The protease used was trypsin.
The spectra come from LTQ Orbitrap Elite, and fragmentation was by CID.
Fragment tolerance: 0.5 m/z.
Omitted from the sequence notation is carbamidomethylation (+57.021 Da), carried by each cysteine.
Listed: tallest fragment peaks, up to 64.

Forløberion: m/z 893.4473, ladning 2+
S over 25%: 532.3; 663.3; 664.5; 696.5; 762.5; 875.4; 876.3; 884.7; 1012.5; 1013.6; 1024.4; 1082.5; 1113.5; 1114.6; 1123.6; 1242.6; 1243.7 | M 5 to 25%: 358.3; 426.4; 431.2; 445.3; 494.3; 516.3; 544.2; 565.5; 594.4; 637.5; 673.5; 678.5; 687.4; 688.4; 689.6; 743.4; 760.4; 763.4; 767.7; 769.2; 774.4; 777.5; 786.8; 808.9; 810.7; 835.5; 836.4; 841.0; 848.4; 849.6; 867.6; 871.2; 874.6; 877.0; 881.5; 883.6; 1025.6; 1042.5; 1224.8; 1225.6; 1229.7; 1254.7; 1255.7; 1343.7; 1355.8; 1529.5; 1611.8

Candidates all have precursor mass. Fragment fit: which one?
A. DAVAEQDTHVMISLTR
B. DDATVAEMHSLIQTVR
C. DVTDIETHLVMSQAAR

DVTDIETHLVMSQAAR, candidate C.

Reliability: very high, 99%
Annotation: 431.2 = b4 | 445.3 = y4 | 516.3 = a5 | 532.3 = y5 | 544.2 = b5 | 663.3 = y6 | 664.5 = y6 13C | 678.5 = y12 2+ | 762.5 = y7 | 763.4 = y7 13C | 774.4 = b7 | 875.4 = y8 | 876.3 = y8 13C | 884.7 = p-H2O 2+ | 1012.5 = y9 | 1013.6 = y9 13C | 1024.4 = b9 | 1025.6 = b9 13C | 1113.5 = y10 | 1114.6 = y10 13C | 1123.6 = b10 | 1225.6 = y11-NH3 | 1242.6 = y11 | 1243.7 = y11 13C | 1254.7 = b11 | 1255.7 = b11 13C | 1355.8 = y12 | 1611.8 = b15